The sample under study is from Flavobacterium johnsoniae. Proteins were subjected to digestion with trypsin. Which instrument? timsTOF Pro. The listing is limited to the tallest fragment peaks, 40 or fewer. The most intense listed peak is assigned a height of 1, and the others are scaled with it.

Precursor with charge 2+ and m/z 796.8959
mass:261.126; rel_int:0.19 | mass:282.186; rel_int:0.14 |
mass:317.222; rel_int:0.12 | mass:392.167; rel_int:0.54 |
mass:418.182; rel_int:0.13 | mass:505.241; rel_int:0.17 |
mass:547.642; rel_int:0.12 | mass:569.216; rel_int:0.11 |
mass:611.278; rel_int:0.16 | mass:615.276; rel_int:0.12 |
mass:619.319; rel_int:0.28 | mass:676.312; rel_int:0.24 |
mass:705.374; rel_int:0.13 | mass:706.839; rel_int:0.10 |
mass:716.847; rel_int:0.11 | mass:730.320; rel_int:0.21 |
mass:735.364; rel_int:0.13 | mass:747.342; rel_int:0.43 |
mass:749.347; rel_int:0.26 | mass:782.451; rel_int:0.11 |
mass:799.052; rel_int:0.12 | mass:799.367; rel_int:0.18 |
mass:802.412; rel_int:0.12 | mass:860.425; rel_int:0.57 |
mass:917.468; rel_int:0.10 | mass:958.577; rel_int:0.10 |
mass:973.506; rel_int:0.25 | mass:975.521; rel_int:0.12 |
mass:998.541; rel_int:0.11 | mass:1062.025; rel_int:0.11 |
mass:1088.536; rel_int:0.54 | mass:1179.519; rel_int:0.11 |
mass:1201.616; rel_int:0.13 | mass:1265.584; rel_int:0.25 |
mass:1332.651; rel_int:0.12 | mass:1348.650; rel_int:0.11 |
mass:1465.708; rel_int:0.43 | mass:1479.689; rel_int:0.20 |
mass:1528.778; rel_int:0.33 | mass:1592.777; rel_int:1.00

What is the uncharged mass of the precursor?
1591.777 Da, which is the difference m/z − 1.00728 multiplied by 2.

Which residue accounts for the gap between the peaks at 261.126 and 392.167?
For a gap of 131.041, the match is methionine (M), with residue mass 131.040.

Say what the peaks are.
[(676.312, "y5"), (747.342, "y6 +A"), (860.425, "y7 +L"), (973.506, "y8 +I"), (1088.536, "y9 +D"), (1201.616, "y10 +L"), (1332.651, "y11 +M"), (1479.689, "y12 +M(+15.99)"), (261.126, "b2 +LM(+15.99)"), (392.167, "b3 +M"), (917.468, "b8"), (730.320, "y6-NH3"), (782.451, "b7-CH4SO"), (1592.777, "precursor")]

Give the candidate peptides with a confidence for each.
LM(+15.99)MLDILANNDWK (high, 85%); alternatively LMM(+15.99)LDILANNDWK (very low, 15%)
Same sequence; the site is what is uncertain.